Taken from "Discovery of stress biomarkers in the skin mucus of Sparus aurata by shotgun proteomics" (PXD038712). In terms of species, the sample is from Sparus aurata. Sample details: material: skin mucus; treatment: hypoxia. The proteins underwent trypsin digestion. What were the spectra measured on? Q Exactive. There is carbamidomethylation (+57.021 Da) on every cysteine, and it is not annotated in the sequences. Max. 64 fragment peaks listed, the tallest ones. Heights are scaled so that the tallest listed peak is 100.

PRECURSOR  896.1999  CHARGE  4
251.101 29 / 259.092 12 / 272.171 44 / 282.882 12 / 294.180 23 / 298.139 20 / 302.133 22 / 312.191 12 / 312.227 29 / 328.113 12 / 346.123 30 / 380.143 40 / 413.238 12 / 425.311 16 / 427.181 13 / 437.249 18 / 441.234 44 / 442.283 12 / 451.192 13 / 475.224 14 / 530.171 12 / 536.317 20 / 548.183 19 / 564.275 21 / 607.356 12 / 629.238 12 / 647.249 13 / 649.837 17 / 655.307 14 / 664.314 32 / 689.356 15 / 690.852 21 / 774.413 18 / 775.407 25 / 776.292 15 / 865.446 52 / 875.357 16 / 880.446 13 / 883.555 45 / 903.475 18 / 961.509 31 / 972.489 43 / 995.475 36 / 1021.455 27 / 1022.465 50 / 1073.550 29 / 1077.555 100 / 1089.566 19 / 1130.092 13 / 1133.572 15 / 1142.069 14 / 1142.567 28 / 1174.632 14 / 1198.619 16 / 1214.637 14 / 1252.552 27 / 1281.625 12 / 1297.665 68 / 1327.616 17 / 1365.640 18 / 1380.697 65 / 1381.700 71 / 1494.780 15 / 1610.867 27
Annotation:
- 272.171: y2
- 294.180: internal-IPT-H2O
- 298.139: b3-H2O
- 302.133: internal-SDV
- 312.191: internal-IPT
- 328.113: internal-SEE-H2O
- 346.123: internal-SEE
- 427.181: b4-H2O
- 441.234: internal-PTLE
- 451.192: internal-PSHE
- 564.275: internal-PSHEI
- 690.852: y12^2
- 775.407: y6
- 776.292: b7
- 865.446: y23^3
- 875.357: b8
- 880.446: y15^2
- 961.509: y8
- 972.489: y17^2
- 1077.555: y19^2
- 1089.566: y9
- 1133.572: y20-NH3^2
- 1142.069: y20^2
- 1142.567: y20^2+i
- 1198.619: y21^2
- 1281.625: b12-H2O
- 1297.665: y23^2
- 1380.697: y12
- 1381.700: y12+i
Putative peptide: EVSEESDVIPTLEPLPSHEIPGHQSVFINEPR (90%)
Mods: none | Precursor error: +0.5 ppm | Cleavages seen: 13 of 31 | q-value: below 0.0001 | From protein: Cleavage and polyadenylation specificity factor subunit 2 (CPSF2, A0A671TW40) | Position in protein: 694-725 | Observed mass: 3580.770 Da | Order not shown by the fragments: E1-D7, P10-T11, P14-L15, P16-S17, H18-I20, P21-H23, S25-V26, F27-E30, P31-R32